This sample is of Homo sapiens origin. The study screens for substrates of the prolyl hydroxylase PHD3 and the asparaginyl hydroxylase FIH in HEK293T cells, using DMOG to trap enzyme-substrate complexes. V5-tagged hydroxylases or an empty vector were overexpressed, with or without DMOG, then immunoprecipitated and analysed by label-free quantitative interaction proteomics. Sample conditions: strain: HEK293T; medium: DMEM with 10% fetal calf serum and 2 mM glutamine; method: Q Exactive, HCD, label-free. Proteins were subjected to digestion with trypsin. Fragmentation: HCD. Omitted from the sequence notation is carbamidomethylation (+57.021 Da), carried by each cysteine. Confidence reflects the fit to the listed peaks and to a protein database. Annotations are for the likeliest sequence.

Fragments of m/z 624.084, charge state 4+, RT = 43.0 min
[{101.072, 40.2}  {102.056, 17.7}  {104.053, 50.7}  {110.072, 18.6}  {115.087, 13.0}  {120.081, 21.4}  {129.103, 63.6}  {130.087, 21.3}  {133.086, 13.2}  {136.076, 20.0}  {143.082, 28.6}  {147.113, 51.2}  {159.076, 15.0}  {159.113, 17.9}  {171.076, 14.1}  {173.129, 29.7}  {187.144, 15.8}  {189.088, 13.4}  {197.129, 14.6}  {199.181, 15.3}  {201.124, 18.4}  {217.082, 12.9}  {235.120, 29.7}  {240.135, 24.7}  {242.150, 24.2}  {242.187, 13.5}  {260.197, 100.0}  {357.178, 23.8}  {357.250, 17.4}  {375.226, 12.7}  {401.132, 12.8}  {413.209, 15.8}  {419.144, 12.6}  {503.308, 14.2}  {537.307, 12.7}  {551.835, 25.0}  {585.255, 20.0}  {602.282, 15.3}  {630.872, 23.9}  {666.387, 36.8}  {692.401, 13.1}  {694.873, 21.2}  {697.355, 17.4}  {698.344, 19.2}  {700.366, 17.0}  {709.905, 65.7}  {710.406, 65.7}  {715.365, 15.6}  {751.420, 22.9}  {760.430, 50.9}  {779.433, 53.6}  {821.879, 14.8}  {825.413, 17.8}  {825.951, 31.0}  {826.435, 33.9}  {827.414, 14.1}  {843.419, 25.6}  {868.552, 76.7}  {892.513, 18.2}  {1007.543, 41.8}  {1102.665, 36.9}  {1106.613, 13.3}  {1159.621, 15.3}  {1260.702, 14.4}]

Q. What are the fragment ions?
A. y1 +K at 147.113; y2 +L at 260.197; y3 +D at 375.226; y8 at 868.552; y9(2+) +H at 503.308; y10 +P at 1102.665; y10(2+) at 551.835; y12(2+) +AS at 630.872; y13(2+) +A at 666.387; y14(2+) +S at 709.905; y15(2+) +T at 760.430; y16(2+) +M at 825.951; b5 at 602.282; b6 +L at 715.365; b7 +Q at 843.419; y1-18 at 129.103; y1-17 at 130.087; y2-18 at 242.187; y15-18(2+) at 751.420; b2-17 at 240.135; b5-17 at 585.255; b6-18 at 697.355; b6-17 at 698.344; b7-18 at 825.413; b7-18(2+) at 413.209; a1 at 101.072; internal AA-28 at 115.087; internal AA at 143.082; internal SA at 159.076; internal TS-18 at 171.076; internal TS at 189.088; internal ES at 217.082; internal PH at 235.120; internal LQ at 242.150; imm(E) at 102.056; imm(M) at 104.053; imm(H) at 110.072; y14(2+) M+1 at 710.406

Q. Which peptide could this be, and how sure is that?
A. {"QKESELQMTSAASPHPGLLLDLK": 0.99}

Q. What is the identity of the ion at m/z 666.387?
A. m/z 666.387 is assigned as y13(2+), that is, the last 13 residues (AASPHPGLLLDLK), charge 2+.